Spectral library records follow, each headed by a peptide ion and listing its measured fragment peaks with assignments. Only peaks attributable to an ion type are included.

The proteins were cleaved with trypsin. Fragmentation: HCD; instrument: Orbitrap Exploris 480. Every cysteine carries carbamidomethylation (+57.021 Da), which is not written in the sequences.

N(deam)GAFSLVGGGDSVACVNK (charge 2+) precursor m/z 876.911
120.081  59 Imm-F / 129.102  36 y1-H2O / 173.055  30 b2
216.097  35 a3 / 244.092  100 b3 / 261.156  45 y2
360.224  22 y3 / 363.166  16 int GAFS / 460.177  33 b5-H2O
478.190  30 b5 / 520.254  45 y4 / 573.266  65 b6-H2O
672.336  22 b7-H2O / 690.351  31 b7 / 777.392  30 y7
949.439  31 y9 / 1006.460  71 y10 / 1275.634  44 y13
1362.665  47 y14
Chance of being right: 0.98

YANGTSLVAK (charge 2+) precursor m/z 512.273
129.102  12 y1-H2O / 130.086  3 y1-NH3 / 136.075  100 Imm-Y
147.112  8 y1 / 201.123  5 y2-NH3 / 207.112  45 a2
218.149  8 y2 / 235.107  17 b2 / 317.218  5 y3
430.305  2 y4 / 517.339  5 y5 / 618.380  3 y6
675.403  13 y7 / 771.431  3 y8-H2O / 772.419  7 y8-NH3
789.445  35 y8 / 843.455  6 y9-NH3 / 860.481  19 y9
Chance of being right: 0.99

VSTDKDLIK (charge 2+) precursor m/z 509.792
129.102  74 y1-H2O / 130.086  42 y1-NH3 / 147.112  81 y1
159.113  45 a2 / 187.107  35 b2 / 189.087  8 int ST
199.180  18 int LI-CO / 227.175  9 int LI / 260.196  11 y2
373.280  14 y3 / 407.737  11 y7-H2O^2+ / 416.743  32 y7^2+
451.252  12 y8-H2O^2+ / 460.258  100 y8^2+ / 488.309  10 y4
616.402  21 y5 / 731.426  30 y6 / 759.388  28 b7
832.467  60 y7 / 872.469  13 b8 / 919.508  80 y8
Chance of being right: 0.99